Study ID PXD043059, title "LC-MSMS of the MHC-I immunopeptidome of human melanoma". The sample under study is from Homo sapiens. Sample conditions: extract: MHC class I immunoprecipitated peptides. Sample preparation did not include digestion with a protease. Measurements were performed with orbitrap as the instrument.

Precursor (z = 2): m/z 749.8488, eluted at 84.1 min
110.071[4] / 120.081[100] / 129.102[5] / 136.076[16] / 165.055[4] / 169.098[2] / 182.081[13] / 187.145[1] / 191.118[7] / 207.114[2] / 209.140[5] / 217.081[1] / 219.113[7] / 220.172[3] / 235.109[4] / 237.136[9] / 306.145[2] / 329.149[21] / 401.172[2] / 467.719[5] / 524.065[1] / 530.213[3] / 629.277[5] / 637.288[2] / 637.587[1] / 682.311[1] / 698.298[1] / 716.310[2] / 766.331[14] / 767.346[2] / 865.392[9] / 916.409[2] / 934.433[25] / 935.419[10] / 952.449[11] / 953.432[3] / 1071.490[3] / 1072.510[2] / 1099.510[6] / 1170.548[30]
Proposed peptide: HVPSSEEVSFAFY (secure)
Chemical formula: C70H95N15O22; Theoretical neutral mass: 1497.6776 Da; Intensity explained: 86%; Bonds covered: 8 of 12; Source protein: Proteasome activator complex subunit 4 (PSME4, Q14997); Residues: 770-782; Taxon: Homo sapiens; Precursor neutral mass: 1497.683 Da; Order not shown by the fragments: H1-V2, P3-E6
Fragment ions: 120.081 imm. F, 1170.548 b_11, 934.433 b_9-H2O, 329.149 y_2, 136.076 imm. Y, 766.331 b_7, 182.081 y_1, 952.449 b_9, 865.392 b_8, 237.136 b_2, 219.113 internal-FA, 191.118 internal-FA-CO, 1099.510 b_10, 629.277 internal-PSSEEV, 209.140 a_2, 467.719 b_9-H2O++, 235.109 internal-SF, 110.071 imm. H, 530.213 internal-PSSEE, 207.114 internal-SF-CO, 637.288 b_6, 306.145 internal-SFA, 217.081 internal-SE